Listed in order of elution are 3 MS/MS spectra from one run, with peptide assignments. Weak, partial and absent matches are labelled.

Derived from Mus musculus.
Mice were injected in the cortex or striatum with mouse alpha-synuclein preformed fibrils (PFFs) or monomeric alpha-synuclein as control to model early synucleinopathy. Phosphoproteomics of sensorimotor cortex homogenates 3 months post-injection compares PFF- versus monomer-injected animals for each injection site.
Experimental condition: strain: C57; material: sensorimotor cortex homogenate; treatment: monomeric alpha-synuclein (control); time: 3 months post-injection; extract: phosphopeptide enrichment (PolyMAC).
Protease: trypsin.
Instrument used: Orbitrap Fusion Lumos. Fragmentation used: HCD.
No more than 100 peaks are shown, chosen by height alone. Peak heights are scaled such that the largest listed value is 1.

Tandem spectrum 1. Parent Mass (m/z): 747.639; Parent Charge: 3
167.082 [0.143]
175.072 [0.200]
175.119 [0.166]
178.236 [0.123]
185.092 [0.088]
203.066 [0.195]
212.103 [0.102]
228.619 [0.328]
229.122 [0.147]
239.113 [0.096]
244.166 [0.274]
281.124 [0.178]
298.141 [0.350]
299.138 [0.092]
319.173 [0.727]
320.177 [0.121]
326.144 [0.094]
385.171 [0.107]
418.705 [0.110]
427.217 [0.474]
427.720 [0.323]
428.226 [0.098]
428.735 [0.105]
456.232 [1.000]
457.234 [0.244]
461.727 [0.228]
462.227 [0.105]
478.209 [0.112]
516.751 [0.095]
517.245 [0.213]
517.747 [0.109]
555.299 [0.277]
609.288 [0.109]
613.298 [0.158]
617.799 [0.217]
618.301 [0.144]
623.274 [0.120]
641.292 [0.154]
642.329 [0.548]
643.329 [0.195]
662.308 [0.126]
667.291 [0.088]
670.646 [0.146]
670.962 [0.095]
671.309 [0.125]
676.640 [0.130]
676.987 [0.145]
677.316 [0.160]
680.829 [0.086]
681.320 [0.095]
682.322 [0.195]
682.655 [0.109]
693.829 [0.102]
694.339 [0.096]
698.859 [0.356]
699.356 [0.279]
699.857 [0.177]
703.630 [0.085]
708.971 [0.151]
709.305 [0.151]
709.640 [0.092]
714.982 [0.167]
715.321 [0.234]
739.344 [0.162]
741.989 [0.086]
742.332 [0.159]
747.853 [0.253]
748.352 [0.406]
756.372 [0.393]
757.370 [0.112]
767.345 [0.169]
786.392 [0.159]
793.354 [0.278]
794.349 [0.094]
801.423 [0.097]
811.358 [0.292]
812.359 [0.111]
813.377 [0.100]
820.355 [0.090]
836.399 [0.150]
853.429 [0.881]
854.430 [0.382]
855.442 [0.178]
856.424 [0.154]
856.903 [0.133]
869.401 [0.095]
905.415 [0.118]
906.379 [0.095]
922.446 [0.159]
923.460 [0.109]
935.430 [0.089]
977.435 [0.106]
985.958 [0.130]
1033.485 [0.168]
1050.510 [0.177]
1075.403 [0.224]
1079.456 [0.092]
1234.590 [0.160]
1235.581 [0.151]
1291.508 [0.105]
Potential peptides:
1. DSLSTHTS(ph)PSQS(ph)PNSVHGSR, 0.95
Annotation:
mz,ion
456.232,y4+
853.429,y8+
319.173,y3+
642.329,y6+
427.217,y8++
756.372,y7+
854.430,y8+ isotope
298.141,b3-H2O+
228.619,y4++
427.720,y8++ isotope
811.358,b8-H3PO4+
555.299,y5+
457.234,y4+ isotope
715.321,prec-H3PO4+++ isotope
461.727,y9-H3PO4++
1075.403,b10-H2O+
617.799,y12-H3PO4++
175.072,a2+
203.066,b2+
643.329,y6+ isotope
1050.510,y10-H3PO4+
714.982,prec-H3PO4+++
175.119,y1+
739.344,y7-NH3+
1234.590,y12-H3PO4+
922.446,y9-H3PO4+
742.332,b7+
613.298,a6+
641.292,b6+
836.399,y8-NH3+
229.122,y4++ isotope
618.301,y12-H3PO4++ isotope
167.082,int(PS-H2O)
320.177,y3+ isotope
623.274,b6-H2O+
757.370,y7+ isotope
812.359,b8-H3PO4+ isotope
418.705,y8-NH3++
385.171,b4-H2O+
462.227,y9-H3PO4++ isotope
212.103,int(PN)
239.113,int(TH)
326.144,int(STH)
820.355,y15-H3PO4++
185.092,int(PS)

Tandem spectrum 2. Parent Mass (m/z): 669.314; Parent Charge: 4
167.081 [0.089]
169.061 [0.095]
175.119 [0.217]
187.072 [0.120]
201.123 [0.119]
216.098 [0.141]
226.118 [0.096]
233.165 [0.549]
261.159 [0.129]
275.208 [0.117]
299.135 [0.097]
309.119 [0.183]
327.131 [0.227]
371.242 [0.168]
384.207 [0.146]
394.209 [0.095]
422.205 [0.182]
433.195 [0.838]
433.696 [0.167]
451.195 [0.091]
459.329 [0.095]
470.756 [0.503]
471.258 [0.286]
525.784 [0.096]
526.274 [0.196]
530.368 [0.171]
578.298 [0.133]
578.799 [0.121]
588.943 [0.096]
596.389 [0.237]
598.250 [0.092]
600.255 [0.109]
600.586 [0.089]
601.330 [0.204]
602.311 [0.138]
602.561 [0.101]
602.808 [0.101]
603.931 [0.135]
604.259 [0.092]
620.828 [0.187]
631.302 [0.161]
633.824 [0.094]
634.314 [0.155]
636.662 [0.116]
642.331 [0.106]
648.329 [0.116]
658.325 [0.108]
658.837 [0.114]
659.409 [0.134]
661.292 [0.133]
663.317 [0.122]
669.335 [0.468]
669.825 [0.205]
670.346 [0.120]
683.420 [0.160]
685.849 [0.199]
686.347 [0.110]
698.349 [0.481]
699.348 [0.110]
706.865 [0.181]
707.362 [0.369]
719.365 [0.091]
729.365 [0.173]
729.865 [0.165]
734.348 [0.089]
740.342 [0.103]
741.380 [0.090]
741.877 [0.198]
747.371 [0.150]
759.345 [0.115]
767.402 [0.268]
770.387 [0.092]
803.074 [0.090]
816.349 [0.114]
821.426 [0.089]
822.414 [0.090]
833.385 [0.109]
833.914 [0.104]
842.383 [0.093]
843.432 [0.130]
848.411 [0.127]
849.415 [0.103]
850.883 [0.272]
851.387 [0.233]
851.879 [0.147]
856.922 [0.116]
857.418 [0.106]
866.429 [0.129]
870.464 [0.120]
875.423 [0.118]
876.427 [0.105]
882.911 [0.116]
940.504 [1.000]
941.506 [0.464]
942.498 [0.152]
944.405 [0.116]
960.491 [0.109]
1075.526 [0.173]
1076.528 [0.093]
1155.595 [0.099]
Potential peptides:
1. EGASLLSHS(ph)PGTSSQSQPC(cam)SPKPVR, 0.50
2. EGAS(ph)LLSHSPGTSSQSQPC(cam)SPKPVR, 0.25
3. EGASLLS(ph)HSPGTSSQSQPC(cam)SPKPVR, 0.15
The peaks do not settle the modification site.
Annotation for the leading candidate:
mz,ion
940.504,y8+
470.756,y8++
941.506,y8+ isotope
471.258,y8++ isotope
596.389,y5+
327.131,b4-H2O+
175.119,y1+
685.849,y12++
526.274,y9-NH3++
729.365,y13++
371.242,y3+
729.865,y13++ isotope
683.420,y6+
216.098,int(GAS)
578.298,y10++
848.411,y16-NH3++
578.799,y10++ isotope
187.072,b2+
856.922,y16++
686.347,y12++ isotope
600.255,b12-H2O++
857.418,y16++ isotope
642.331,y11++
1155.595,y10+
525.784,y9-H2O++
169.061,b2-H2O+
633.824,y11-NH3++

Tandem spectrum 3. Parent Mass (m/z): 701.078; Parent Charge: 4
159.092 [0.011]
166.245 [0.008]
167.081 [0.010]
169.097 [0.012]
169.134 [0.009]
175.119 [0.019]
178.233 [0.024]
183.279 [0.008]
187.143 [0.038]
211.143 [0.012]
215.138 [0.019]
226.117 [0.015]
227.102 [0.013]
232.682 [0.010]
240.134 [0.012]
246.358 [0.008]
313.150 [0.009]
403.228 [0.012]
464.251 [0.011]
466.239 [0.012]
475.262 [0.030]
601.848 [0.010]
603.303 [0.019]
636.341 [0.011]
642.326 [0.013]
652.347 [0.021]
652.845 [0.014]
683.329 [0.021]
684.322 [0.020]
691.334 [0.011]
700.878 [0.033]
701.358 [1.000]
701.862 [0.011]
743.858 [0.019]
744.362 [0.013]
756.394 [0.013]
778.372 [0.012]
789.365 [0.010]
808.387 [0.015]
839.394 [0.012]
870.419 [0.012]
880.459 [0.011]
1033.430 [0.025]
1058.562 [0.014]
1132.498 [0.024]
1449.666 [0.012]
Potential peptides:
1. TLSFDTS(ph)KLNQPGSIVDEGEHSFGR, 0.35
2. TLS(ph)FDTSKLNQPGSIVDEGEHSFGR, 0.35
3. TLSFDT(ph)SKLNQPGSIVDEGEHSFGR, 0.20
The peaks do not settle the modification site.
Annotation for the leading candidate:
mz,ion
187.143,a2+
1033.430,y9+
1132.498,y10+
215.138,b2+
743.858,y14++
175.119,y1+
603.303,y5+
744.362,y14++ isotope
466.239,y4+
789.365,y7+